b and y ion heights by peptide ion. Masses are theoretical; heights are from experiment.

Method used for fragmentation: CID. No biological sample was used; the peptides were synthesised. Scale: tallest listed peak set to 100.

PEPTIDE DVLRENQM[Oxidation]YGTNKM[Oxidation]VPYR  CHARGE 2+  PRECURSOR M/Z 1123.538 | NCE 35
productMz 328.187; int 1; ion b_3,
productMz 338.182; int 1; ion y_2,
productMz 435.235; int 12; ion y_3,
productMz 484.288; int 4; ion b_4,
productMz 534.303; int 4; ion y_4,
productMz 541.277; int 1; ion y_9²⁺,
productMz 583.269; int 1; ion b_9²⁺,
productMz 611.780; int 1; ion b_10²⁺,
productMz 613.330; int 8; ion b_5,
productMz 681.339; int 3; ion y_5,
productMz 696.326; int 1; ion y_11²⁺,
productMz 719.325; int 1; ion b_12²⁺,
productMz 727.373; int 6; ion b_6,
productMz 760.355; int 6; ion y_12²⁺,
productMz 783.372; int 1; ion b_13²⁺,
productMz 809.434; int 5; ion y_6,
productMz 817.377; int 3; ion y_13²⁺,
productMz 855.432; int 7; ion b_7,
productMz 856.890; int 2; ion b_14²⁺,
productMz 881.898; int 1; ion y_14²⁺,
productMz 906.424; int 4; ion b_15²⁺,
productMz 923.477; int 5; ion y_7,
productMz 954.951; int 1; ion b_16²⁺,
productMz 959.949; int 6; ion y_15²⁺,
productMz 1002.467; int 72; ion b_8,
productMz 1016.491; int 9; ion y_16²⁺,
productMz 1024.524; int 14; ion y_8,
productMz 1036.482; int 13; ion b_17²⁺,
productMz 1066.025; int 100; ion y_17²⁺,
productMz 1081.546; int 10; ion y_9,
productMz 1165.531; int 4; ion b_9,
productMz 1222.552; int 2; ion b_10,
productMz 1244.609; int 7; ion y_10,
productMz 1323.600; int 2; ion b_11,
productMz 1391.645; int 3; ion y_11,
productMz 1437.643; int 6; ion b_12,
productMz 1519.703; int 2; ion y_12,
productMz 1565.738; int 4; ion b_13,
productMz 1633.746; int 5; ion y_13,
productMz 1712.773; int 1; ion b_14,
productMz 1762.789; int 2; ion y_14,
productMz 1811.841; int 4; ion b_15,
productMz 1908.894; int 1; ion b_16

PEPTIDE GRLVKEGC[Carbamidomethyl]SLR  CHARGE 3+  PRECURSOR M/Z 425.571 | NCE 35
productMz 164.111; int 1; ion b_3²⁺,
productMz 175.119; int 18; ion y_1,
productMz 188.121; int 1; ion y_3²⁺,
productMz 214.130; int 17; ion b_2,
productMz 268.136; int 8; ion y_4²⁺,
productMz 277.692; int 2; ion b_5²⁺,
productMz 288.203; int 16; ion y_2,
productMz 296.647; int 3; ion y_5²⁺,
productMz 327.214; int 27; ion b_3,
productMz 342.214; int 79; ion b_6²⁺,
productMz 361.169; int 2; ion y_6²⁺,
productMz 370.724; int 14; ion b_7²⁺,
productMz 375.235; int 53; ion y_3,
productMz 425.216; int 1; ion y_7²⁺,
productMz 426.282; int 8; ion b_4,
productMz 450.740; int 4; ion b_8²⁺,
productMz 474.750; int 10; ion y_8²⁺,
productMz 494.256; int 2; ion b_9²⁺,
productMz 531.292; int 23; ion y_9²⁺,
productMz 535.266; int 27; ion y_4,
productMz 550.798; int 5; ion b_10²⁺,
productMz 554.377; int 57; ion b_5,
productMz 592.287; int 100; ion y_5,
productMz 609.343; int 1; ion y_10²⁺,
productMz 683.420; int 3; ion b_6,
productMz 721.330; int 36; ion y_6,
productMz 740.441; int 2; ion b_7,
productMz 849.425; int 3; ion y_7,
productMz 900.472; int 1; ion b_8,
productMz 948.493; int 1; ion y_8,
productMz 987.504; int 1; ion b_9,
productMz 1061.577; int 1; ion y_9

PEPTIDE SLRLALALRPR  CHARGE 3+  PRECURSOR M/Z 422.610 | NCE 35
productMz 136.589; int 2; ion y_2²⁺,
productMz 175.119; int 29; ion y_1,
productMz 179.116; int 1; ion b_3²⁺,
productMz 201.123; int 18; ion b_2,
productMz 214.640; int 1; ion y_3²⁺,
productMz 235.658; int 3; ion b_4²⁺,
productMz 271.176; int 17; ion b_5²⁺,
productMz 271.182; int 17; ion y_4²⁺,
productMz 272.172; int 71; ion y_2,
productMz 306.701; int 15; ion y_5²⁺,
productMz 327.719; int 5; ion b_6²⁺,
productMz 357.224; int 24; ion b_3,
productMz 419.779; int 1; ion b_8²⁺,
productMz 428.273; int 14; ion y_3,
productMz 470.309; int 10; ion b_4,
productMz 533.354; int 6; ion y_9²⁺,
productMz 541.346; int 100; ion b_5,
productMz 541.357; int 100; ion y_4,
productMz 546.356; int 37; ion b_10²⁺,
productMz 589.896; int 1; ion y_10²⁺,
productMz 612.394; int 21; ion y_5,
productMz 654.430; int 61; ion b_6,
productMz 725.467; int 47; ion b_7,
productMz 725.478; int 47; ion y_6,
productMz 796.515; int 4; ion y_7,
productMz 838.551; int 8; ion b_8,
productMz 909.599; int 1; ion y_8,
productMz 994.652; int 1; ion b_9,
productMz 1091.705; int 1; ion b_10

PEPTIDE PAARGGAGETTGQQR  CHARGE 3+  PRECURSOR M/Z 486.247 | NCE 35
productMz 169.097; int 5; ion b_2,
productMz 175.119; int 16; ion y_1,
productMz 216.122; int 4; ion y_3²⁺,
productMz 240.134; int 8; ion b_3,
productMz 255.643; int 1; ion b_6²⁺,
productMz 295.156; int 6; ion y_5²⁺,
productMz 303.178; int 6; ion y_2,
productMz 345.680; int 19; ion y_6²⁺,
productMz 384.193; int 48; ion b_9²⁺,
productMz 396.235; int 4; ion b_4,
productMz 431.236; int 19; ion y_3,
productMz 434.717; int 58; ion b_10²⁺,
productMz 438.712; int 4; ion y_8²⁺,
productMz 453.257; int 6; ion b_5,
productMz 474.231; int 100; ion y_9²⁺,
productMz 510.278; int 1; ion b_6,
productMz 577.781; int 16; ion b_13²⁺,
productMz 581.315; int 16; ion b_7,
productMz 589.305; int 42; ion y_5,
productMz 609.303; int 5; ion y_12²⁺,
productMz 638.337; int 22; ion b_8,
productMz 644.821; int 12; ion y_13²⁺,
productMz 680.340; int 29; ion y_14²⁺,
productMz 690.353; int 29; ion y_6,
productMz 767.379; int 19; ion b_9,
productMz 819.396; int 1; ion y_7,
productMz 868.427; int 8; ion b_10,
productMz 969.475; int 2; ion b_11

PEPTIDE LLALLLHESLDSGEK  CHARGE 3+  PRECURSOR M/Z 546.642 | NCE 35
productMz 227.175; int 8; ion b_2,
productMz 268.122; int 1; ion y_5²⁺,
productMz 276.155; int 1; ion y_2,
productMz 298.213; int 2; ion b_3,
productMz 324.664; int 1; ion y_6²⁺,
productMz 333.177; int 1; ion y_3,
productMz 368.180; int 1; ion y_7²⁺,
productMz 387.765; int 1; ion b_7²⁺,
productMz 411.297; int 2; ion b_4,
productMz 420.209; int 1; ion y_4,
productMz 452.287; int 1; ion b_8²⁺,
productMz 495.803; int 1; ion b_9²⁺,
productMz 501.230; int 2; ion y_9²⁺,
productMz 524.381; int 2; ion b_5,
productMz 535.236; int 1; ion y_5,
productMz 557.772; int 5; ion y_10²⁺,
productMz 609.858; int 1; ion b_11²⁺,
productMz 614.314; int 6; ion y_11²⁺,
productMz 637.465; int 1; ion b_6,
productMz 648.320; int 1; ion y_6,
productMz 653.374; int 1; ion b_12²⁺,
productMz 670.856; int 11; ion y_12²⁺,
productMz 706.375; int 100; ion y_13²⁺,
productMz 735.352; int 1; ion y_7,
productMz 746.406; int 1; ion b_14²⁺,
productMz 762.917; int 4; ion y_14²⁺,
productMz 774.524; int 1; ion b_7,
productMz 864.395; int 1; ion y_8,
productMz 903.566; int 1; ion b_8,
productMz 990.598; int 1; ion b_9,
productMz 1001.453; int 1; ion y_9,
productMz 1103.682; int 1; ion b_10,
productMz 1114.537; int 1; ion y_10,
productMz 1218.709; int 1; ion b_11

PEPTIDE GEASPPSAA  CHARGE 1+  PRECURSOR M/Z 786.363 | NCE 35
productMz 248.124; int 1; ion y_3,
productMz 258.108; int 1; ion b_3,
productMz 345.140; int 5; ion b_4,
productMz 345.177; int 5; ion y_4,
productMz 442.193; int 100; ion b_5,
productMz 442.230; int 100; ion y_5,
productMz 529.262; int 16; ion y_6,
productMz 539.246; int 2; ion b_6,
productMz 600.299; int 4; ion y_7,
productMz 626.278; int 8; ion b_7,
productMz 697.315; int 53; ion b_8,
productMz 729.341; int 1; ion y_8

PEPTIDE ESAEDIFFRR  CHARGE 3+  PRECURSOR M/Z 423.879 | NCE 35
productMz 166.114; int 4; ion y_2²⁺,
productMz 175.119; int 30; ion y_1,
productMz 217.082; int 2; ion b_2,
productMz 239.648; int 12; ion y_3²⁺,
productMz 288.119; int 8; ion b_3,
productMz 313.182; int 64; ion y_4²⁺,
productMz 331.220; int 20; ion y_2,
productMz 369.724; int 50; ion y_5²⁺,
productMz 427.238; int 100; ion y_6²⁺,
productMz 478.288; int 5; ion y_3,
productMz 491.759; int 75; ion y_7²⁺,
productMz 527.277; int 36; ion y_8²⁺,
productMz 532.189; int 5; ion b_5,
productMz 548.259; int 19; ion b_9²⁺,
productMz 625.357; int 3; ion y_4,
productMz 645.273; int 3; ion b_6,
productMz 738.441; int 1; ion y_5,
productMz 792.341; int 1; ion b_7,
productMz 982.510; int 1; ion y_7,
productMz 1095.510; int 1; ion b_9

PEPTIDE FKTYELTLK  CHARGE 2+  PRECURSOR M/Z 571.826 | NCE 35
productMz 260.197; int 1; ion y_2,
productMz 270.644; int 1; ion b_4²⁺,
productMz 276.171; int 28; ion b_2,
productMz 302.189; int 1; ion y_5²⁺,
productMz 335.166; int 1; ion b_5²⁺,
productMz 361.245; int 2; ion y_3,
productMz 377.218; int 5; ion b_3,
productMz 383.721; int 1; ion y_6²⁺,
productMz 391.708; int 1; ion b_6²⁺,
productMz 434.245; int 1; ion y_7²⁺,
productMz 442.232; int 1; ion b_7²⁺,
productMz 474.329; int 7; ion y_4,
productMz 498.292; int 15; ion y_8²⁺,
productMz 498.774; int 15; ion b_8²⁺,
productMz 540.282; int 3; ion b_4,
productMz 603.371; int 4; ion y_5,
productMz 669.324; int 3; ion b_5,
productMz 766.435; int 22; ion y_6,
productMz 782.408; int 2; ion b_6,
productMz 867.482; int 100; ion y_7,
productMz 883.456; int 2; ion b_7,
productMz 995.577; int 1; ion y_8,
productMz 996.540; int 5; ion b_8

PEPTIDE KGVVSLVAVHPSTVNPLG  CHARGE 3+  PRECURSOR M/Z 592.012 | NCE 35
productMz 186.124; int 1; ion b_2,
productMz 189.123; int 1; ion y_2,
productMz 236.150; int 1; ion b_5²⁺,
productMz 285.192; int 1; ion b_3,
productMz 286.176; int 6; ion y_3,
productMz 342.226; int 1; ion b_7²⁺,
productMz 384.261; int 1; ion b_4,
productMz 400.219; int 1; ion y_4,
productMz 427.279; int 1; ion b_9²⁺,
productMz 461.243; int 1; ion y_9²⁺,
productMz 471.293; int 1; ion b_5,
productMz 495.808; int 1; ion b_10²⁺,
productMz 499.287; int 1; ion y_5,
productMz 510.777; int 1; ion y_10²⁺,
productMz 544.335; int 1; ion b_11²⁺,
productMz 546.296; int 1; ion y_11²⁺,
productMz 584.377; int 1; ion b_6,
productMz 587.851; int 1; ion b_12²⁺,
productMz 600.335; int 1; ion y_6,
productMz 638.375; int 1; ion b_13²⁺,
productMz 652.372; int 1; ion y_13²⁺,
productMz 683.445; int 1; ion b_7,
productMz 687.909; int 5; ion b_14²⁺,
productMz 695.888; int 1; ion y_14²⁺,
productMz 744.930; int 100; ion b_15²⁺,
productMz 745.422; int 96; ion y_15²⁺,
productMz 754.482; int 1; ion b_8,
productMz 784.420; int 1; ion y_8,
productMz 793.457; int 4; ion b_16²⁺,
productMz 823.467; int 1; ion y_17²⁺,
productMz 853.551; int 1; ion b_9,
productMz 921.479; int 1; ion y_9,
productMz 990.609; int 1; ion b_10,
productMz 1020.547; int 1; ion y_10,
productMz 1087.662; int 1; ion b_11,
productMz 1091.584; int 1; ion y_11,
productMz 1374.810; int 1; ion b_14

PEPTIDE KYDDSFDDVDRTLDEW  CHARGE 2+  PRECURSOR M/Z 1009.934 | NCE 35
productMz 292.166; int 1; ion b_2,
productMz 334.140; int 1; ion y_2,
productMz 407.193; int 6; ion b_3,
productMz 449.167; int 1; ion y_3,
productMz 522.219; int 17; ion b_4,
productMz 543.225; int 1; ion b_9²⁺,
productMz 562.251; int 1; ion y_4,
productMz 609.251; int 2; ion b_5,
productMz 632.278; int 1; ion y_10²⁺,
productMz 663.298; int 1; ion y_5,
productMz 678.789; int 1; ion b_11²⁺,
productMz 729.313; int 2; ion b_12²⁺,
productMz 749.328; int 2; ion y_12²⁺,
productMz 756.320; int 4; ion b_6,
productMz 785.855; int 11; ion b_13²⁺,
productMz 819.400; int 33; ion y_6,
productMz 843.368; int 100; ion b_14²⁺,
productMz 864.355; int 1; ion y_14²⁺,
productMz 871.347; int 28; ion b_7,
productMz 907.889; int 40; ion b_15²⁺,
productMz 934.427; int 12; ion y_7,
productMz 945.887; int 8; ion y_15²⁺,
productMz 986.374; int 23; ion b_8,
productMz 1033.495; int 26; ion y_8,
productMz 1085.442; int 5; ion b_9,
productMz 1148.522; int 34; ion y_9,
productMz 1200.469; int 22; ion b_10,
productMz 1263.549; int 11; ion y_10,
productMz 1356.570; int 4; ion b_11,
productMz 1410.617; int 8; ion y_11,
productMz 1457.618; int 2; ion b_12,
productMz 1497.649; int 32; ion y_12,
productMz 1570.702; int 2; ion b_13,
productMz 1612.676; int 12; ion y_13,
productMz 1685.729; int 5; ion b_14,
productMz 1727.703; int 9; ion y_14,
productMz 1814.771; int 1; ion b_15,
productMz 1890.766; int 6; ion y_15

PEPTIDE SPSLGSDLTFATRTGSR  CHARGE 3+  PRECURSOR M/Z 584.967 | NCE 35
productMz 175.119; int 1; ion y_1,
productMz 185.092; int 4; ion b_2,
productMz 210.614; int 1; ion y_4²⁺,
productMz 262.151; int 1; ion y_2,
productMz 272.124; int 3; ion b_3,
productMz 288.664; int 1; ion y_5²⁺,
productMz 319.172; int 1; ion y_3,
productMz 339.188; int 3; ion y_6²⁺,
productMz 374.707; int 1; ion y_7²⁺,
productMz 385.208; int 4; ion b_4,
productMz 420.220; int 1; ion y_4,
productMz 442.230; int 1; ion b_5,
productMz 448.241; int 3; ion y_8²⁺,
productMz 498.765; int 2; ion y_9²⁺,
productMz 529.262; int 1; ion b_6,
productMz 576.321; int 8; ion y_5,
productMz 612.820; int 5; ion y_11²⁺,
productMz 644.289; int 1; ion b_7,
productMz 656.336; int 11; ion y_12²⁺,
productMz 667.341; int 1; ion b_13²⁺,
productMz 684.847; int 100; ion y_13²⁺,
productMz 741.389; int 21; ion y_14²⁺,
productMz 746.376; int 1; ion b_15²⁺,
productMz 748.406; int 1; ion y_7,
productMz 757.373; int 1; ion b_8,
productMz 784.905; int 51; ion y_15²⁺,
productMz 833.431; int 2; ion y_16²⁺,
productMz 858.420; int 1; ion b_9,
productMz 895.474; int 1; ion y_8,
productMz 1005.489; int 1; ion b_10,
productMz 1109.606; int 1; ion y_10,
productMz 1177.573; int 1; ion b_12,
productMz 1333.675; int 1; ion b_13